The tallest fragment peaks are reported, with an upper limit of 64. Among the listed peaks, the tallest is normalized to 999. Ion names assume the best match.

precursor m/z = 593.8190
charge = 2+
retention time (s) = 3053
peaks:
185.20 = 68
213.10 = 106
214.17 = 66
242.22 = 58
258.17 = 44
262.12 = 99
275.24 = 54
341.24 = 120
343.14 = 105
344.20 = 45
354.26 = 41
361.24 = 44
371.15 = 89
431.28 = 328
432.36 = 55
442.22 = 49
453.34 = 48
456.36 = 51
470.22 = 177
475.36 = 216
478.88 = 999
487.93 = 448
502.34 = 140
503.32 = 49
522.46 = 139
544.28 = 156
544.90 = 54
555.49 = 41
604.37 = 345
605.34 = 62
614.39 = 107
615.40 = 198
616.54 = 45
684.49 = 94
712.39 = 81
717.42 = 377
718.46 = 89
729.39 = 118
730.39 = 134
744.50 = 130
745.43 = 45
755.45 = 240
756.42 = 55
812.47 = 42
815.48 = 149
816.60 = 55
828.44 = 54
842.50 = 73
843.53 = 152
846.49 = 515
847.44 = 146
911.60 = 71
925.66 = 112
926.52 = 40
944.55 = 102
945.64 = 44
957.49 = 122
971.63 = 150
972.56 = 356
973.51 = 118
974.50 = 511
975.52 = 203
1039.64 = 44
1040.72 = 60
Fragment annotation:
478.88,y8-H2O++
846.49,y7
974.50,y8
487.93,y8++
717.42,y6
604.37,y5
475.36,y4
975.52,y8 isotope
470.22,b4
544.28,y9++
847.44,y7 isotope
957.49,y8-NH3
341.24,b3
925.66,b8
213.10,b2
343.14,y3-H2O
262.12,y2
718.46,y6 isotope
712.39,b6
185.20,a2
605.34,y5 isotope
828.44,y7-H2O
442.22,a4
453.34,b4-NH3
361.24,y3
926.52,b8 isotope
Candidate: VLQEIENVDK, 99%
Molecular formula: C51H87N13O19; Precursor error: -0.6 ppm; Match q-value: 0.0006; Protein: PDxFFG protein (mhp165, Q601N7); Protein positions: 1756-1765; Precursor neutral mass: 1185.623 Da; Order taken from the database: D9-K10

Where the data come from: Organisms in this study: Mesomycoplasma hyopneumoniae 232 and Mycoplasma feriruminatoris. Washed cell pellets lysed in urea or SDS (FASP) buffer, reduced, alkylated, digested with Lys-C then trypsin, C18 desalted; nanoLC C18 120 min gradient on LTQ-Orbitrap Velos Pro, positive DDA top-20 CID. Sample conditions: strain: 232; material: cells; medium: Hayflick medium without glucose with 0.5% sodium pyruvate; time: 48 h growth. Proteolytic enzyme: trypsin. The instrument in this experiment was LTQ Orbitrap Velos; ions were fragmented by CID. Fragment m/z values are accurate only to about 0.5.